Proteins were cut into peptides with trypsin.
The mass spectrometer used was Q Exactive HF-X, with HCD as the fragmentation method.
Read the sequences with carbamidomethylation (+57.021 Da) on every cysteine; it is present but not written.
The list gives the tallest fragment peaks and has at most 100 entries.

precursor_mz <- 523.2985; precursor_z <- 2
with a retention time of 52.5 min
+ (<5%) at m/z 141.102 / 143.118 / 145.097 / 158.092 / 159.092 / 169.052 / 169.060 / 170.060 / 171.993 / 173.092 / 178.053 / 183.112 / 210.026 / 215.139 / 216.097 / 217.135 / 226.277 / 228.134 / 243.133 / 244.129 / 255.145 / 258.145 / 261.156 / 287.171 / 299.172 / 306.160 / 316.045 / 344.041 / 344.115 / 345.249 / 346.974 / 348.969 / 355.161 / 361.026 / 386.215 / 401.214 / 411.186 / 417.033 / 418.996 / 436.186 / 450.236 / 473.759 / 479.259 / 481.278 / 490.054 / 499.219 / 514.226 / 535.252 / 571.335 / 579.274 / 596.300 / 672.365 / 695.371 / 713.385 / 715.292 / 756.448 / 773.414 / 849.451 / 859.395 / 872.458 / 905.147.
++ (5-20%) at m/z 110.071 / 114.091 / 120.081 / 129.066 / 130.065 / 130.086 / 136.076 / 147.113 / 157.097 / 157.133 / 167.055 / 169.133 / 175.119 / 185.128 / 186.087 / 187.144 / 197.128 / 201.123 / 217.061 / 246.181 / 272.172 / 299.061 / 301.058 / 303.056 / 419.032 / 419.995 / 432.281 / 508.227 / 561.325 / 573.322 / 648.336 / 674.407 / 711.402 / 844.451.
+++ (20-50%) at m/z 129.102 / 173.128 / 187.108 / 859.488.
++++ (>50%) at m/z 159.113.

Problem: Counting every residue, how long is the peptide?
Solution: Its length is 10 residues.

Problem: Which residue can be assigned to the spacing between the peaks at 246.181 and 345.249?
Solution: Measured gap 99.068 versus residue mass 99.068: a match to valine (V).

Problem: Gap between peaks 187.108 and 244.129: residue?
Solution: Between the peaks lies a gap of 57.021, matching glycine (G), for which the residue mass is 57.021.

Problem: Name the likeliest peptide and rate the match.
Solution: SVGQLESVVK - very high, 99%

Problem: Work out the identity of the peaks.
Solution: 159.113 a2+ | 859.488 y8+ | 187.108 b2+ | 129.102 y1-H2O+ | 674.407 y6+ | 147.113 y1+ | 432.281 y4+ | 561.325 y5+ | 246.181 y2+ | 130.086 y1-NH3+ | 244.129 b3+ | 299.172 internal GQL | 596.300 b6-H2O+ | 345.249 y3+ | 355.161 b4-NH3+

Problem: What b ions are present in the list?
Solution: b2 and b3.

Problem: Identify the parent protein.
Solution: Signal recognition particle subunit SRP68 (A0A0F7STF3), residues 554 to 563.